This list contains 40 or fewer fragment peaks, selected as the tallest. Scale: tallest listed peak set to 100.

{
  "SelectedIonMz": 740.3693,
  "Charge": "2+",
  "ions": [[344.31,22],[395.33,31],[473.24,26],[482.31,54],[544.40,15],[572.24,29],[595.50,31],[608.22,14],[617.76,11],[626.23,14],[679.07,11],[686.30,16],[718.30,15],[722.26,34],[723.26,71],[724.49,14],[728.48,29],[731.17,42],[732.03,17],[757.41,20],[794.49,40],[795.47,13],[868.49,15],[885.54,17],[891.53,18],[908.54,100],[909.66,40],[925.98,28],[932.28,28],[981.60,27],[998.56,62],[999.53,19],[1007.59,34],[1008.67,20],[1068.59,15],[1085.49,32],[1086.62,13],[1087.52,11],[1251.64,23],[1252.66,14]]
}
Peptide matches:
#1 DIDEVNAQISTFK [secure, 99%]
Formula: C64H102N16O24; Precursor mass error: -0.8 ppm; Intensity explained: 79%; Residues the ladder does not order: D1-I2, T11-K13
Annotation: 395.33: y3 | 482.31: y4 | 595.50: y5 | 723.26: y6 | 794.49: y7 | 908.54: y8 | 1007.59: y9 | 1251.64: y11 | 344.31: b3 | 473.24: b4 | 572.24: b5 | 686.30: b6 | 757.41: b7 | 885.54: b8 | 998.56: b9 | 1085.49: b10 | 891.53: y8-17 | 868.49: b8-17 | 981.60: b9-17 | 1068.59: b10-17 | 544.40: a5 | 731.17: parent-18^2 | 795.47: y7 M+1 | 909.66: y8 M+1 | 999.53: b9 M+1 | 1008.67: y9 M+1 | 1086.62: b10 M+1 | 1252.66: y11 M+1

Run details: The study covers Bathymodiolus thermophilus and Bathymodiolus azoricus. Enzymatic digestion was performed using trypsin. Low-resolution MS/MS; allow 0.5 m/z on fragment masses.